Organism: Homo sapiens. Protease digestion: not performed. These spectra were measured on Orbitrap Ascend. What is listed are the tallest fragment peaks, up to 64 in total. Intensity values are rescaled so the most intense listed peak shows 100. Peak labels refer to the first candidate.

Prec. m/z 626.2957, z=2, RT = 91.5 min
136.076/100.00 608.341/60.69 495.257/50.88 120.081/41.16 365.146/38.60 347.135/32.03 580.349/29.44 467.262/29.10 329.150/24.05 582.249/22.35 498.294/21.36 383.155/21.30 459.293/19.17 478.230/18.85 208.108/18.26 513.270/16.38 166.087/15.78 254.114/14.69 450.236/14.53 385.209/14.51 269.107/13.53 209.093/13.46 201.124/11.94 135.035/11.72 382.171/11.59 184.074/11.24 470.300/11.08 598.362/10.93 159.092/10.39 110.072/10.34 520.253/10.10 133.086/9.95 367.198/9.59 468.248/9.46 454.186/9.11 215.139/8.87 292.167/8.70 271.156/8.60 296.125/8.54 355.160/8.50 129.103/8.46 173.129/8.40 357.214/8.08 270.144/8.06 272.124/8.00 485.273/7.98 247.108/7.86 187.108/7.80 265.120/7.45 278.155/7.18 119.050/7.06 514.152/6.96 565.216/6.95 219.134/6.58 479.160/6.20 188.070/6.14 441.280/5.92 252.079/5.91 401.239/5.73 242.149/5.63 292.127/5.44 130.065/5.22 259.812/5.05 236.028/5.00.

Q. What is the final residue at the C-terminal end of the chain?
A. F, that is, phenylalanine.

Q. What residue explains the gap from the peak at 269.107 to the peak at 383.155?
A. It works out to 114.048, which fits asparagine (N) (residue mass 114.043).

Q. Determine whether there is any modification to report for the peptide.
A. None.

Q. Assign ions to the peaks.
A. Imm-H at 110.072; Imm-F at 120.081; Imm-Y at 136.076; y1 at 166.087; b2 at 269.107; y2 at 329.150; a3 at 355.160; b3 at 383.155; b4 at 454.186; b5-NH3 at 565.216; b5 at 582.249

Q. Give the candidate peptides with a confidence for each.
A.
  MHNAQVLEYF (prob. 99%)

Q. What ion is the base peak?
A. Assignment for m/z 136.076: Imm-Y, i.e. the immonium ion of tyrosine.

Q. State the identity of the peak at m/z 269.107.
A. The peak at m/z 269.107 is the ion b2, which here means the first 2 residues (MH), charge 1+.